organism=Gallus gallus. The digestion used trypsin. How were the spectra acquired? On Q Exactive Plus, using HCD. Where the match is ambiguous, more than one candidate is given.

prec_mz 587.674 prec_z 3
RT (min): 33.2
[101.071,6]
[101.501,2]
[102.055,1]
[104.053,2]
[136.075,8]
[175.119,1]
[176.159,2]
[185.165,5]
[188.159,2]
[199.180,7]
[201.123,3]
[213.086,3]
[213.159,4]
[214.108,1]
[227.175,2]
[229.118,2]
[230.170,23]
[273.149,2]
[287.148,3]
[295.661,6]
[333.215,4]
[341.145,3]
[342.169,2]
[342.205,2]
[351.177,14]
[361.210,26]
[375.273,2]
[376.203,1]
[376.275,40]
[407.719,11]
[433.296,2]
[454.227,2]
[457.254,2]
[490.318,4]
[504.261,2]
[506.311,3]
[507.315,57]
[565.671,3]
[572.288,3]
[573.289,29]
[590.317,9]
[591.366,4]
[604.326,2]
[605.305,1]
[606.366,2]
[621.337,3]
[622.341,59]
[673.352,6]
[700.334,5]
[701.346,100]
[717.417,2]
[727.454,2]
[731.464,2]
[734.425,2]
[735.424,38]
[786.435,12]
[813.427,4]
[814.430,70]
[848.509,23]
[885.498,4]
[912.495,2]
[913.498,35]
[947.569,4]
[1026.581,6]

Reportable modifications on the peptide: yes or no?
Yes, this peptide carries a TMT 6/10/11-plex tag on the N-terminus and a TMT 6/10/11-plex tag on K11.

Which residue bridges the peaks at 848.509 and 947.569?
Taking the difference yields 99.060, in agreement with valine (V), residue mass 99.068.

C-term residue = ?
Lysine [K].

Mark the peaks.
y1 at 376.275; y2 at 507.315; y3 at 622.341; y4 at 735.424; y5 at 848.509; y6 at 947.569; b1 at 361.210; b3 at 573.289; b4 at 701.346; b5 at 814.430; b6 at 913.498; b7 at 1026.581; y3-H2O at 604.326; y4-H2O at 717.417; a1 at 333.215; a4 at 673.352; a5 at 786.435; a6 at 885.498; int(LV-CO) at 185.165; int(IL-CO) at 199.180; int(LD-CO) at 201.123; int(PD) at 213.086; int(LV) at 213.159; int(IL) at 227.175; int(LD) at 229.118; int(PDQ) at 341.145; int(PDQL) at 454.227; imm. Q at 101.071; imm. M at 104.053; intact tag at 230.170

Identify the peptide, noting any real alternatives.
[TMT6plex]-MPDQLVILDMK[TMT6plex] (prob. 99%)

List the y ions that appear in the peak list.
y1, y2, y3, y4, y5 and y6.